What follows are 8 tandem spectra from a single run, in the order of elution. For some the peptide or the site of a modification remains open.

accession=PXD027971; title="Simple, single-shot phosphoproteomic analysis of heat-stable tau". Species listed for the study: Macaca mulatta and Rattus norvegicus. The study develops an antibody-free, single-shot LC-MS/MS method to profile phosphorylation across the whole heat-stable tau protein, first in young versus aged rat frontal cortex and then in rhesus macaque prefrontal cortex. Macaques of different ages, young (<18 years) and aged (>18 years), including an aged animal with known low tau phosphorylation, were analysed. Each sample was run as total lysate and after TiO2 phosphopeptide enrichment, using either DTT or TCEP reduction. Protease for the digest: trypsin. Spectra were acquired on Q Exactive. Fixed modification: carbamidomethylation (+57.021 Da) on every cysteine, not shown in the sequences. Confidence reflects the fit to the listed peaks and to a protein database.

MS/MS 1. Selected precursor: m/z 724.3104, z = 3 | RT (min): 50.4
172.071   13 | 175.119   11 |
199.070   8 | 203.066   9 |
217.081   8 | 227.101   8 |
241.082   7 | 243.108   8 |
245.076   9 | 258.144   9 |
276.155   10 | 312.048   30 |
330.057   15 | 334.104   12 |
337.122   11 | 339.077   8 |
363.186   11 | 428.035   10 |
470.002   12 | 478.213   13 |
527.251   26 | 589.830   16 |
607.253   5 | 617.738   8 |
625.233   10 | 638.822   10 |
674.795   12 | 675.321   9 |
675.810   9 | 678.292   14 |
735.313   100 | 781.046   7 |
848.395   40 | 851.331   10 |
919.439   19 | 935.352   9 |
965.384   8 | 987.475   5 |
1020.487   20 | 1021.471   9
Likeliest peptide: TGRET[Phospho]PENGETAIGAEDSEK (confidence 80%); T[Phospho]GRETPENGETAIGAEDSEK (confidence 20%)
Peak identities, taking the likeliest candidate:
  276.155 y2
  363.186 y3
  478.213 y4
  607.253 y5
  678.292 y6
  735.313 y7
  848.395 y8
  919.439 y9
  1020.487 y10
  625.233 b5
  851.331 b7
  965.384 b8
  258.144 y2-H2O
  527.251 b5-H3PO4
  617.738 b11-H2O 2+
  172.071 int. NG
  199.070 int. SE-H2O
  203.066 int. DS
  217.081 int. SE
  227.101 int. PE
  245.076 int. ED

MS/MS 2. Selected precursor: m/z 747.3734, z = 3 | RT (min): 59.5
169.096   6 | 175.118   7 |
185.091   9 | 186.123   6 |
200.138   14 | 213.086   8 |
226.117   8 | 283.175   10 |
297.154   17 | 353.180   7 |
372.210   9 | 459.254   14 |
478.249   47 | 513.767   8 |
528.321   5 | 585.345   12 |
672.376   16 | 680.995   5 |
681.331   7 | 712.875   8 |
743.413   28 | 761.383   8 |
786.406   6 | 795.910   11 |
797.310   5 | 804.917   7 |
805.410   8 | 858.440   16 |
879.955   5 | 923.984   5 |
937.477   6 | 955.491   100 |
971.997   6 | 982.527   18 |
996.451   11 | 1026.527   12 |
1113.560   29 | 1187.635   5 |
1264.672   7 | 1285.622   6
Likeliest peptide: AKPSPAPS[Phospho]PTISAPDASGPQKR (confidence 80%); AKPS[Phospho]PAPSPTISAPDASGPQKR (confidence 20%)
Peak identities, taking the likeliest candidate:
  175.118 y1
  528.321 y4
  585.345 y5
  672.376 y6
  743.413 y7
  372.210 y7 2+
  858.440 y8
  955.491 y9
  478.249 y9 2+
  1026.527 y10
  513.767 y10 2+
  1113.560 y11
  712.875 y14 2+
  680.995 y20 3+
  200.138 b2
  1285.622 b13
  937.477 y9-H2O
  795.910 y16-H3PO4 2+
  879.955 y18-H3PO4 2+
  971.997 y20-H3PO4 2+
  996.451 b10-H2O
  1187.635 b13-H3PO4
  169.096 int. PA
  185.091 int. PS
  213.086 int. PD
  226.117 int. PQ
  353.180 int. PSPA
  681.331 y20 3+ iso1

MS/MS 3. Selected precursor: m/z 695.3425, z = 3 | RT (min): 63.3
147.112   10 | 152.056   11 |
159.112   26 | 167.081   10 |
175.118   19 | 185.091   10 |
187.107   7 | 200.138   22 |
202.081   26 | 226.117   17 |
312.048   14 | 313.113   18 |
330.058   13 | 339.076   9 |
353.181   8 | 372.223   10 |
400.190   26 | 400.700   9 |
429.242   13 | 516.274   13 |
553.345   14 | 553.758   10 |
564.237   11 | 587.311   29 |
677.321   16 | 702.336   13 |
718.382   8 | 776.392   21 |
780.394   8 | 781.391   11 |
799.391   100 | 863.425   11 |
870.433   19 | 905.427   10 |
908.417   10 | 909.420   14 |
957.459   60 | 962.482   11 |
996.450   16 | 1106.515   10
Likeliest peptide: AKPSPAPS[Phospho]PTISAPDASGPQK (confidence 65%); AKPS[Phospho]PAPSPTISAPDASGPQK (confidence 35%)
Peak identities, taking the likeliest candidate:
  147.112 y1
  372.223 y3
  429.242 y4
  516.274 y5
  587.311 y6
  702.336 y7
  799.391 y8
  870.433 y9
  957.459 y10
  200.138 b2
  905.427 b19 2+
  718.382 b8-H3PO4
  996.450 b10-H2O
  167.081 int. PS-H2O
  185.091 int. PS
  226.117 int. PQ
  353.181 int. PSPA

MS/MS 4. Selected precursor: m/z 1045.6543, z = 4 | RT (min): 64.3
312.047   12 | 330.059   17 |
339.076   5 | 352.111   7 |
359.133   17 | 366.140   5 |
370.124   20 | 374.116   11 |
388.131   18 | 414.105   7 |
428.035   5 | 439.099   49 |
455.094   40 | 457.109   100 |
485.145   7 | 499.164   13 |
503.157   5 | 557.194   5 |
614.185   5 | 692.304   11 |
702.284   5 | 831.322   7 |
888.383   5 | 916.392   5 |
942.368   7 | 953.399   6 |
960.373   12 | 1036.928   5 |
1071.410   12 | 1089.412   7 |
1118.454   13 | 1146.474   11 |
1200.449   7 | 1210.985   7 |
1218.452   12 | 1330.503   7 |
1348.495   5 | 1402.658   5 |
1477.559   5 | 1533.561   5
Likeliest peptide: EEEEGEKEEEEEGQEEEEEEDEGVKSDQAEEGGS[Phospho]EK (confidence 90%)
Chemical formula: C160H244N41O88P
Error: +6.3 ppm
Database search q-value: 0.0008
Peak identities:
  557.194 y5
  388.131 b3
  831.322 b7
  960.373 b8
  1089.412 b9
  1218.452 b10
  1533.561 b13
  916.392 y9-H3PO4
  1118.454 y11-H3PO4
  888.383 y17-H3PO4 2+
  1210.985 y22-H3PO4 2+
  370.124 b3-H2O
  499.164 b4-H2O
  942.368 b8-H2O
  1071.410 b9-H2O
  1200.449 b10-H2O
  374.116 int. EED
  503.157 int. EEED

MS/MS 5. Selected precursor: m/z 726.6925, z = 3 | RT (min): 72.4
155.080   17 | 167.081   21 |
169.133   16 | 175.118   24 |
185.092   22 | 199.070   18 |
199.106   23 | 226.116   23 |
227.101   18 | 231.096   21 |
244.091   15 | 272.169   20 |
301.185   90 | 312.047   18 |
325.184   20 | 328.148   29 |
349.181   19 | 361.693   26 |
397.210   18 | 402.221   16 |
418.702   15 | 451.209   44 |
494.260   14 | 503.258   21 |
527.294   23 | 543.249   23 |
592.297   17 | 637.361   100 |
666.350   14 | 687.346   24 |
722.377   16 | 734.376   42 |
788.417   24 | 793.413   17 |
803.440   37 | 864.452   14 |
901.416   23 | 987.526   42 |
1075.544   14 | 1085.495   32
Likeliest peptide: GTPTPQVQAAAAPSPS[Phospho]PPAAPGK (confidence 60%); something unlisted (confidence 40%)
Peak identities:
  301.185 y3
  637.361 y7
  901.416 y9
  451.209 y9 2+
  1085.495 y11
  543.249 y11 2+
  803.440 y9-H3PO4
  402.221 y9-H3PO4 2+
  987.526 y11-H3PO4
  494.260 y11-H3PO4 2+
  1075.544 b12-H2O
  155.080 int. PG
  167.081 int. PS-H2O
  185.092 int. PS
  199.106 int. TP
  226.116 int. PQ
  325.184 int. PQV

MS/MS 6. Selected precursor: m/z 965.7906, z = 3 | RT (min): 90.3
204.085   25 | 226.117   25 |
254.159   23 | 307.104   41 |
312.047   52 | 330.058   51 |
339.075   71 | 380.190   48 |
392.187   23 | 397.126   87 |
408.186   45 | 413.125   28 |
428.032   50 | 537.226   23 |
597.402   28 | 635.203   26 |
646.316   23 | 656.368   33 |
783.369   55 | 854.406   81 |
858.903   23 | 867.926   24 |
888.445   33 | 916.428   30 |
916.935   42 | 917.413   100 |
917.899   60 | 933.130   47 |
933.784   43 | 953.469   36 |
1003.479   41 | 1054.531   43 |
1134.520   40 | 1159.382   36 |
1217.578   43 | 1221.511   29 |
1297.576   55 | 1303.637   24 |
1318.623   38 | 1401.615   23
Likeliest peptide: RPLTTSPS[Phospho]LEGTQETYTVAHEENVR (confidence 70%); RPLTTS[Phospho]PSLEGTQETYTVAHEENVR (confidence 10%); RPLTTSPSLEGT[Phospho]QETYTVAHEENVR (confidence 5%); something unlisted (confidence 15%)
Peak identities, taking the likeliest candidate:
  646.316 y5
  783.369 y6
  392.187 y6 2+
  854.406 y7
  953.469 y8
  1054.531 y9
  1217.578 y10
  1318.623 y11
  254.159 b2
  656.368 b6
  858.903 y15-NH3 2+
  933.130 prec-H3PO4 3+

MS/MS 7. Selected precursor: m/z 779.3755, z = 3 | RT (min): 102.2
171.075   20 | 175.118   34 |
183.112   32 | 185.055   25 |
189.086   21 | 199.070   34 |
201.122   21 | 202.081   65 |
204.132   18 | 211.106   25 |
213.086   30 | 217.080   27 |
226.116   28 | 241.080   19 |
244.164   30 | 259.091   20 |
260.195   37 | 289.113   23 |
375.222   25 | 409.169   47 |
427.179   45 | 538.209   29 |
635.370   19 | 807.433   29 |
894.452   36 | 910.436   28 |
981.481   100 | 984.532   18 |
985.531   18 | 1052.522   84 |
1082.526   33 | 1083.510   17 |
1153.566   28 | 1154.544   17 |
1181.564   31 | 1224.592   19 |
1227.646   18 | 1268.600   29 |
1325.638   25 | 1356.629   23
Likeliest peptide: [Gln->pyro-Glu]-QVDTEEAGVVTAATASNVKAS[Phospho]PK (confidence 80%); [Gln->pyro-Glu]-QVDTEEAGVVTAATAS[Phospho]NVKASPK (confidence 5%)
Peak identities, taking the likeliest candidate:
  244.164 y2
  910.436 y8
  981.481 y9
  1082.526 y10
  1153.566 y11
  1224.592 y12
  1325.638 y13
  211.106 b2
  427.179 b4
  984.532 y10-H3PO4
  409.169 b4-H2O
  538.209 b5-H2O
  183.112 a2
  985.531 y10-H3PO4 iso1

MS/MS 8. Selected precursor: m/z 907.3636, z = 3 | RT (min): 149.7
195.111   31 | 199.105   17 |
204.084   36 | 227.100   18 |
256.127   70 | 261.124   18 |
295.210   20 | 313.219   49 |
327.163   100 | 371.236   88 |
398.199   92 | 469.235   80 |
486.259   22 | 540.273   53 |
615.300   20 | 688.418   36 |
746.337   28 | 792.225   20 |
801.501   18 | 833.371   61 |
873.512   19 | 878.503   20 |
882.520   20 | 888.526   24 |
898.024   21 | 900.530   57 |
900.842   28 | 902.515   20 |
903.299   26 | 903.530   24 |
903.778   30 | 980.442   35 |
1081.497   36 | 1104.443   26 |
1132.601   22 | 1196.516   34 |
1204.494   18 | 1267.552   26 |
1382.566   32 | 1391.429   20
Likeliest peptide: [Acetyl]-AAAAAAAAGDS[Phospho]DSWDADTFSMEDPVR (confidence 55%); [Acetyl]-AAAAAAAAGDSDS[Phospho]WDADTFSMEDPVR (confidence 45%)
Peak identities, taking the likeliest candidate:
  371.236 y3
  486.259 y4
  615.300 y5
  746.337 y6
  833.371 y7
  980.442 y8
  1081.497 y9
  1196.516 y10
  1267.552 y11
  1382.566 y12
  256.127 b3
  327.163 b4
  398.199 b5
  469.235 b6
  540.273 b7